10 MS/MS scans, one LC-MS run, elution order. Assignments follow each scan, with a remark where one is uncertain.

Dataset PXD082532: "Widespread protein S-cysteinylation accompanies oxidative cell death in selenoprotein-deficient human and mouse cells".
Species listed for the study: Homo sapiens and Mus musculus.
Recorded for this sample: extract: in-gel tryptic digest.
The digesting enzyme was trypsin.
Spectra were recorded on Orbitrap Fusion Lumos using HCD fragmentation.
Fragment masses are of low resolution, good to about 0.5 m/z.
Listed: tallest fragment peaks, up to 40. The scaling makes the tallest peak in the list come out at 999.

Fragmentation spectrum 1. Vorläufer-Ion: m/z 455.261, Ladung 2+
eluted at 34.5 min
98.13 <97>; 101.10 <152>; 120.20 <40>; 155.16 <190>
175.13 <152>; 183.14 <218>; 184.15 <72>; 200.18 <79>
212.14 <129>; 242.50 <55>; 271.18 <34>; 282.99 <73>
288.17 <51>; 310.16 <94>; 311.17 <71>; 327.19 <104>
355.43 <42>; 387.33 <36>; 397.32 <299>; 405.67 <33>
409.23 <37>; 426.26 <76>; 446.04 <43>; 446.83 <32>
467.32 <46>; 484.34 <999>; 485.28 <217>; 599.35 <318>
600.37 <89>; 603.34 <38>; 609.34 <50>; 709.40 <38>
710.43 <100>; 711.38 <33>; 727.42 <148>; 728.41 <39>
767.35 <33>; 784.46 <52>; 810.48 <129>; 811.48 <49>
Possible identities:
1. (+26)-VGQDPVLR (prob. 0.80)
Annotated peaks:
98.13 <97> "a1+"; 101.10 <152> "?"; 120.20 <40> "?"; 155.16 <190> "a2+"
175.13 <152> "y1+"; 183.14 <218> "b2+"; 184.15 <72> "?"; 200.18 <79> "?"
212.14 <129> "?"; 242.50 <55> "?"; 271.18 <34> "y2-NH3+"; 282.99 <73> "?"
288.17 <51> "y2+"; 310.16 <94> "?"; 311.17 <71> "b3+"; 327.19 <104> "?"
355.43 <42> "?"; 387.33 <36> "y3+"; 397.32 <299> "?"; 405.67 <33> "?"
409.23 <37> "b4-NH3+"; 426.26 <76> "b4+"; 446.04 <43> "?"; 446.83 <32> "?"
467.32 <46> "y4-NH3+"; 484.34 <999> "y4+"; 485.28 <217> "y4+ isotope"; 599.35 <318> "y5+"
600.37 <89> "y5+ isotope"; 603.34 <38> "?"; 609.34 <50> "?"; 709.40 <38> "y6-H2O+"
710.43 <100> "y6-NH3+"; 711.38 <33> "y6-NH3+ isotope"; 727.42 <148> "y6+"; 728.41 <39> "y6+ isotope"
767.35 <33> "y7-NH3+"; 784.46 <52> "y7+"; 810.48 <129> "?"; 811.48 <49> "?"

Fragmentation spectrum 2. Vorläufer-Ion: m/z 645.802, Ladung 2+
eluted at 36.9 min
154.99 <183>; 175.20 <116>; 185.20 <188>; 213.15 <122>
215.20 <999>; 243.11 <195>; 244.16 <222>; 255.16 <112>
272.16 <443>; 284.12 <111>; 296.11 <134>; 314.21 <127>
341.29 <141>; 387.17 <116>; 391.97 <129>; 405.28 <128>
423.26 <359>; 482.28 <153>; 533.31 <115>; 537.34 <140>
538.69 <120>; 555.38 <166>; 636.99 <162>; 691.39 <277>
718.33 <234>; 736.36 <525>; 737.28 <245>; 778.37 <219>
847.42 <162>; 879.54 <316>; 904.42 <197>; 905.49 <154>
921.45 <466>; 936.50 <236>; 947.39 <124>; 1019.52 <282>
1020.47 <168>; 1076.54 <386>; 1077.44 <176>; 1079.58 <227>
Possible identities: no reliable match

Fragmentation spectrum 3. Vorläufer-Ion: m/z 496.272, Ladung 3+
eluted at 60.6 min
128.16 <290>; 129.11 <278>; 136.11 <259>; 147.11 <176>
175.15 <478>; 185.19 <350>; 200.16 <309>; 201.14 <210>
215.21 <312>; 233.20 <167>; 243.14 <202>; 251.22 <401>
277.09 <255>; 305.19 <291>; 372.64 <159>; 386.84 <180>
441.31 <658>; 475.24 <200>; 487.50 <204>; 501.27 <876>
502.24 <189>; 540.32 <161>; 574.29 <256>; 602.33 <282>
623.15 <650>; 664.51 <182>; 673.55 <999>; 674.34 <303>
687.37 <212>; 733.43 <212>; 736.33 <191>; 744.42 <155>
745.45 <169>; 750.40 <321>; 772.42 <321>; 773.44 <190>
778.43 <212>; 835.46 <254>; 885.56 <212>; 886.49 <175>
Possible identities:
1. (ac)-VTLRPYLTPNDR (prob. 0.85)
Annotated peaks:
128.16 <290> "?"; 129.11 <278> "?"; 136.11 <259> "imm(Y)"; 147.11 <176> "?"
175.15 <478> "y1+"; 185.19 <350> "?"; 200.16 <309> "?"; 201.14 <210> "?"
215.21 <312> "a2+"; 233.20 <167> "?"; 243.14 <202> "b2+"; 251.22 <401> "y4++"
277.09 <255> "?"; 305.19 <291> "b5++"; 372.64 <159> "?"; 386.84 <180> "b6++"
441.31 <658> "?"; 475.24 <200> "?"; 487.50 <204> "?"; 501.27 <876> "y4+"
502.24 <189> "y4+ isotope"; 540.32 <161> "?"; 574.29 <256> "?"; 602.33 <282> "y5+"
623.15 <650> "y10++"; 664.51 <182> "y11-H2O++"; 673.55 <999> "y11++"; 674.34 <303> "?"
687.37 <212> "?"; 733.43 <212> "?"; 736.33 <191> "?"; 744.42 <155> "?"
745.45 <169> "?"; 750.40 <321> "?"; 772.42 <321> "b6+"; 773.44 <190> "b6+ isotope"
778.43 <212> "?"; 835.46 <254> "?"; 885.56 <212> "b7+"; 886.49 <175> "?"

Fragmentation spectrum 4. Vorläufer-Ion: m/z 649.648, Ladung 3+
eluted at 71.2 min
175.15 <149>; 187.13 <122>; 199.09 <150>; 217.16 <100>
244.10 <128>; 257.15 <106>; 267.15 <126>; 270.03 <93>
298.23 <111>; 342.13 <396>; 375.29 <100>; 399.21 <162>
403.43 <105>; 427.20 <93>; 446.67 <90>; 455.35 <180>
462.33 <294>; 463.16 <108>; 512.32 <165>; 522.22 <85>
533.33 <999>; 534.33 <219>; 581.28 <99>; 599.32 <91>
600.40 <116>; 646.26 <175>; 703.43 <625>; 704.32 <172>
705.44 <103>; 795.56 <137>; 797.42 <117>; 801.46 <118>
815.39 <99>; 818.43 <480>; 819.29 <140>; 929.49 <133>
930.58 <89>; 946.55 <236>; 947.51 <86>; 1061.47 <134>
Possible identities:
1. (ac)-LEGLGSSEADQDGLASTVR (prob. 0.90)
Annotated peaks:
175.15 <149> "y1+"; 187.13 <122> "?"; 199.09 <150> "?"; 217.16 <100> "?"
244.10 <128> "?"; 257.15 <106> "a2+ or y2-NH3+"; 267.15 <126> "b2-H2O+ or y5++"; 270.03 <93> "?"
298.23 <111> "?"; 342.13 <396> "b3+"; 375.29 <100> "y3+"; 399.21 <162> "?"
403.43 <105> "?"; 427.20 <93> "?"; 446.67 <90> "?"; 455.35 <180> "b4+"
462.33 <294> "y4+"; 463.16 <108> "y4+ isotope"; 512.32 <165> "b5+"; 522.22 <85> "?"
533.33 <999> "y5+"; 534.33 <219> "y5+ isotope"; 581.28 <99> "b6-H2O+"; 599.32 <91> "b6+"
600.40 <116> "?"; 646.26 <175> "y6+"; 703.43 <625> "y7+"; 704.32 <172> "y7+ isotope"
705.44 <103> "?"; 795.56 <137> "?"; 797.42 <117> "b8-H2O+"; 801.46 <118> "y8-NH3+"
815.39 <99> "b8+"; 818.43 <480> "y8+"; 819.29 <140> "y8+ isotope"; 929.49 <133> "y9-NH3+"
930.58 <89> "y9-NH3+ isotope"; 946.55 <236> "y9+"; 947.51 <86> "y9+ isotope"; 1061.47 <134> "y10+"

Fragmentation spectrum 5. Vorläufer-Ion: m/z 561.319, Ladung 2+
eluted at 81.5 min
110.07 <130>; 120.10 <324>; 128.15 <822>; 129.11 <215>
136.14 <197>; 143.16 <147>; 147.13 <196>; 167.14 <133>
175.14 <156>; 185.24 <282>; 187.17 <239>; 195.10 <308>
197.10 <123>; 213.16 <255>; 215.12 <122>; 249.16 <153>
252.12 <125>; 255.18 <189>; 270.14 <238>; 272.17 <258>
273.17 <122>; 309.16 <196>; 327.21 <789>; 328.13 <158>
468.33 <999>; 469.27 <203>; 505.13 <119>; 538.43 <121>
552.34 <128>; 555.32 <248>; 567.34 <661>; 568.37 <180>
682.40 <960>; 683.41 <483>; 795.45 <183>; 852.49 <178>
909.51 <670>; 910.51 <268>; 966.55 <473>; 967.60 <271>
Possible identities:
1. (ac)-IGGGIDVPVPR (prob. 0.85)
Annotated peaks:
110.07 <130> "?"; 120.10 <324> "?"; 128.15 <822> "a1+"; 129.11 <215> "?"
136.14 <197> "?"; 143.16 <147> "?"; 147.13 <196> "?"; 167.14 <133> "?"
175.14 <156> "y1+"; 185.24 <282> "a2+"; 187.17 <239> "?"; 195.10 <308> "b2-H2O+"
197.10 <123> "?"; 213.16 <255> "b2+"; 215.12 <122> "?"; 249.16 <153> "?"
252.12 <125> "b3-H2O+"; 255.18 <189> "y2-NH3+"; 270.14 <238> "b3+"; 272.17 <258> "y2+"
273.17 <122> "?"; 309.16 <196> "b4-H2O+"; 327.21 <789> "b4+"; 328.13 <158> "?"
468.33 <999> "y4+"; 469.27 <203> "y4+ isotope"; 505.13 <119> "?"; 538.43 <121> "?"
552.34 <128> "precursor-H2O++"; 555.32 <248> "b6+"; 567.34 <661> "y5+"; 568.37 <180> "y5+ isotope"
682.40 <960> "y6+"; 683.41 <483> "y6+ isotope"; 795.45 <183> "y7+"; 852.49 <178> "y8+"
909.51 <670> "y9+"; 910.51 <268> "y9+ isotope"; 966.55 <473> "y10+"; 967.60 <271> "y10+ isotope"

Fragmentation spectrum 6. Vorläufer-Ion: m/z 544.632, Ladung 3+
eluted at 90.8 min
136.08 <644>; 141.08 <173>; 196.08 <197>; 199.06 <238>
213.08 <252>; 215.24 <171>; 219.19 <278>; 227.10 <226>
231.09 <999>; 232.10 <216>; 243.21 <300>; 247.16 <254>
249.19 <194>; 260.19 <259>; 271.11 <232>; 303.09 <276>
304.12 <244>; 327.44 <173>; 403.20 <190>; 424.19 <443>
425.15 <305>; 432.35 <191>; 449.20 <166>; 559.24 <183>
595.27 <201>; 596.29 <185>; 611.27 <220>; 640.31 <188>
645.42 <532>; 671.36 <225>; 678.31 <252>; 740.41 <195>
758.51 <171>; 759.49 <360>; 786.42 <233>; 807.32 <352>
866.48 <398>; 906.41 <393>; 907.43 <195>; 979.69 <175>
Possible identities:
1. (+26)-GGYVLHIGTIYGDLK (prob. 0.85)
Annotated peaks:
136.08 <644> "imm(Y)"; 141.08 <173> "b2+"; 196.08 <197> "?"; 199.06 <238> "?"
213.08 <252> "?"; 215.24 <171> "?"; 219.19 <278> "?"; 227.10 <226> "?"
231.09 <999> "?"; 232.10 <216> "?"; 243.21 <300> "y2-NH3+"; 247.16 <254> "?"
249.19 <194> "?"; 260.19 <259> "y2+"; 271.11 <232> "?"; 303.09 <276> "?"
304.12 <244> "?"; 327.44 <173> "b6++"; 403.20 <190> "b4+"; 424.19 <443> "?"
425.15 <305> "?"; 432.35 <191> "y4+"; 449.20 <166> "?"; 559.24 <183> "y10++"
595.27 <201> "y5+"; 596.29 <185> "?"; 611.27 <220> "?"; 640.31 <188> "?"
645.42 <532> "?"; 671.36 <225> "?"; 678.31 <252> "?"; 740.41 <195> "?"
758.51 <171> "?"; 759.49 <360> "?"; 786.42 <233> "?"; 807.32 <352> "?"
866.48 <398> "y8+"; 906.41 <393> "?"; 907.43 <195> "?"; 979.69 <175> "y9+"

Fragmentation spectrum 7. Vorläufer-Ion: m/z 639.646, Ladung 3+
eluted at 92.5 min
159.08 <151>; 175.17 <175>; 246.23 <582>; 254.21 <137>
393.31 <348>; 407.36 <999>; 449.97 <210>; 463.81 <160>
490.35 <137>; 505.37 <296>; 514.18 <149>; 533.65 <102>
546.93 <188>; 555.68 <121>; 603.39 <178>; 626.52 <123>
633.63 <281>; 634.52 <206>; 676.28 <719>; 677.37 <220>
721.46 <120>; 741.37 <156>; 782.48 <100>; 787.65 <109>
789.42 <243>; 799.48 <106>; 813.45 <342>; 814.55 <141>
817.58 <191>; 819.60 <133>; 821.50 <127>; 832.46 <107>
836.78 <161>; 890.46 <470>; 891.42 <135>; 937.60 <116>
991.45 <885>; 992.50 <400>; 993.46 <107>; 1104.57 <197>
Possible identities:
1. (ac)-RDTFNHLTTWLEDAR (prob. 0.55)
Annotated peaks:
159.08 <151> "imm(W)"; 175.17 <175> "y1+"; 246.23 <582> "y2+"; 254.21 <137> "?"
393.31 <348> "?"; 407.36 <999> "b6++"; 449.97 <210> "?"; 463.81 <160> "b7++"
490.35 <137> "y4+"; 505.37 <296> "b8-H2O++"; 514.18 <149> "b8++"; 533.65 <102> "?"
546.93 <188> "?"; 555.68 <121> "?"; 603.39 <178> "y5+"; 626.52 <123> "?"
633.63 <281> "precursor-H2O+++"; 634.52 <206> "?"; 676.28 <719> "b5+"; 677.37 <220> "b5+ isotope"
721.46 <120> "?"; 741.37 <156> "?"; 782.48 <100> "?"; 787.65 <109> "?"
789.42 <243> "y6+"; 799.48 <106> "?"; 813.45 <342> "b6+"; 814.55 <141> "b6+ isotope"
817.58 <191> "?"; 819.60 <133> "?"; 821.50 <127> "?"; 832.46 <107> "?"
836.78 <161> "b13++"; 890.46 <470> "y7+"; 891.42 <135> "y7+ isotope"; 937.60 <116> "?"
991.45 <885> "y8+"; 992.50 <400> "y8+ isotope"; 993.46 <107> "?"; 1104.57 <197> "y9+"

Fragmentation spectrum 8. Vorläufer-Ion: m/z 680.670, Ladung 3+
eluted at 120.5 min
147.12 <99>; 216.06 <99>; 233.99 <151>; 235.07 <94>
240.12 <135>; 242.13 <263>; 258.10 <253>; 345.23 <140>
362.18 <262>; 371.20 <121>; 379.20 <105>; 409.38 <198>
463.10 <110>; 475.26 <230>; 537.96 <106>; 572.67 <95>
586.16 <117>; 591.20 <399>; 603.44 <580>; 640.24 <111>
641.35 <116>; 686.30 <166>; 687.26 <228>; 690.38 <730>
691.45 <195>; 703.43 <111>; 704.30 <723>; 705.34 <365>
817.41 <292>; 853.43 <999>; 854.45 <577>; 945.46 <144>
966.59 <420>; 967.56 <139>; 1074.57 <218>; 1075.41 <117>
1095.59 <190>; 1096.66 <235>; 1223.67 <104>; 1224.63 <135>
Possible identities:
1. N(deam)M(ox)AEQIIQEIYSQIQSK (prob. 0.95)
Annotated peaks:
147.12 <99> "y1+"; 216.06 <99> "y2-H2O+"; 233.99 <151> "?"; 235.07 <94> "?"
240.12 <135> "?"; 242.13 <263> "?"; 258.10 <253> "?"; 345.23 <140> "y3-NH3+"
362.18 <262> "y3+"; 371.20 <121> "?"; 379.20 <105> "?"; 409.38 <198> "b7++"
463.10 <110> "b4+"; 475.26 <230> "y4+"; 537.96 <106> "b9++"; 572.67 <95> "?"
586.16 <117> "?"; 591.20 <399> "b5+"; 603.44 <580> "y5+"; 640.24 <111> "?"
641.35 <116> "?"; 686.30 <166> "b6-H2O+"; 687.26 <228> "b6-NH3+"; 690.38 <730> "y6+"
691.45 <195> "y6+ isotope"; 703.43 <111> "?"; 704.30 <723> "b6+"; 705.34 <365> "b6+ isotope"
817.41 <292> "b7+"; 853.43 <999> "y7+"; 854.45 <577> "y7+ isotope"; 945.46 <144> "b8+"
966.59 <420> "y8+"; 967.56 <139> "y8+ isotope"; 1074.57 <218> "b9+"; 1075.41 <117> "b9+ isotope"
1095.59 <190> "y9+"; 1096.66 <235> "?"; 1223.67 <104> "y10+"; 1224.63 <135> "?"

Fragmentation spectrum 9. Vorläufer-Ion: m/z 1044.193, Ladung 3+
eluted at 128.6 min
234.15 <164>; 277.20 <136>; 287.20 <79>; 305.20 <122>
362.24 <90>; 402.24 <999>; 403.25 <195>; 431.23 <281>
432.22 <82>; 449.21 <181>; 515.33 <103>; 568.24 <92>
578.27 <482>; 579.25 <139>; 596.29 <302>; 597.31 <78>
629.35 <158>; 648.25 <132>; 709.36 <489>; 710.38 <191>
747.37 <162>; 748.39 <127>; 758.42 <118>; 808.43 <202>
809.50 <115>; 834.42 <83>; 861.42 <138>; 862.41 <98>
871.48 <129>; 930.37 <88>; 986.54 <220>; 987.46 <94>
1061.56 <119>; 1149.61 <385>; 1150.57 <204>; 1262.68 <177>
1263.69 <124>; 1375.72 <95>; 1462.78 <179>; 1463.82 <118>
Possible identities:
1. (ac)-VYGSFLVNPESGYNVSLLYDLENLPASK (prob. 0.90)
Annotated peaks:
234.15 <164> "y2+"; 277.20 <136> "a2+"; 287.20 <79> "?"; 305.20 <122> "y3+ or b2+"
362.24 <90> "b3+"; 402.24 <999> "y4+"; 403.25 <195> "y4+ isotope"; 431.23 <281> "b4-H2O+"
432.22 <82> "b4-H2O+ isotope"; 449.21 <181> "b4+"; 515.33 <103> "y5+"; 568.24 <92> "a5+"
578.27 <482> "b5-H2O+"; 579.25 <139> "b5-H2O+ isotope"; 596.29 <302> "b5+"; 597.31 <78> "b5+ isotope"
629.35 <158> "y6+"; 648.25 <132> "?"; 709.36 <489> "b6+"; 710.38 <191> "b6+ isotope"
747.37 <162> "?"; 748.39 <127> "?"; 758.42 <118> "y7+"; 808.43 <202> "b7+"
809.50 <115> "b7+ isotope"; 834.42 <83> "?"; 861.42 <138> "?"; 862.41 <98> "?"
871.48 <129> "y8+"; 930.37 <88> "?"; 986.54 <220> "y9+"; 987.46 <94> "y9+ isotope"
1061.56 <119> "?"; 1149.61 <385> "y10+"; 1150.57 <204> "y10+ isotope"; 1262.68 <177> "y11+"
1263.69 <124> "y11+ isotope"; 1375.72 <95> "y12+"; 1462.78 <179> "y13+"; 1463.82 <118> "y13+ isotope"

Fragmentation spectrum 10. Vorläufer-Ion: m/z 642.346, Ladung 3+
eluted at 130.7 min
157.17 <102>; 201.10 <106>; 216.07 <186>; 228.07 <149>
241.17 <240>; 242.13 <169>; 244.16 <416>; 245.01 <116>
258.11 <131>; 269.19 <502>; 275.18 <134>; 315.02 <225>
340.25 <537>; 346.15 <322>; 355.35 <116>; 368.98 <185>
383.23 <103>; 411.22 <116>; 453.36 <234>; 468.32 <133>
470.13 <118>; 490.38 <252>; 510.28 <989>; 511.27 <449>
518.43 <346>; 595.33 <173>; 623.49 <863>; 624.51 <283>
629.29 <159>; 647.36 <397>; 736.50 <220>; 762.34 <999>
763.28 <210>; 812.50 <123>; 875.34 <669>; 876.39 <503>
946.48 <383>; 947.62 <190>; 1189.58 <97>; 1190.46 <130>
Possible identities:
1. (ac)-ILAIGLINEALDEGDAQK (prob. 0.85)
Annotated peaks:
157.17 <102> "?"; 201.10 <106> "?"; 216.07 <186> "?"; 228.07 <149> "?"
241.17 <240> "a2+"; 242.13 <169> "?"; 244.16 <416> "?"; 245.01 <116> "?"
258.11 <131> "y2-NH3+"; 269.19 <502> "b2+"; 275.18 <134> "y2+"; 315.02 <225> "?"
340.25 <537> "b3+"; 346.15 <322> "y3+"; 355.35 <116> "?"; 368.98 <185> "b7++"
383.23 <103> "?"; 411.22 <116> "?"; 453.36 <234> "b4+"; 468.32 <133> "?"
470.13 <118> "?"; 490.38 <252> "b9++"; 510.28 <989> "b5+"; 511.27 <449> "b5+ isotope"
518.43 <346> "y5+"; 595.33 <173> "y11++"; 623.49 <863> "b6+"; 624.51 <283> "b6+ isotope"
629.29 <159> "y6-H2O+"; 647.36 <397> "y6+"; 736.50 <220> "b7+"; 762.34 <999> "y7+"
763.28 <210> "y7+ isotope"; 812.50 <123> "?"; 875.34 <669> "y8+"; 876.39 <503> "?"
946.48 <383> "y9+"; 947.62 <190> "y9+ isotope"; 1189.58 <97> "y11+"; 1190.46 <130> "?"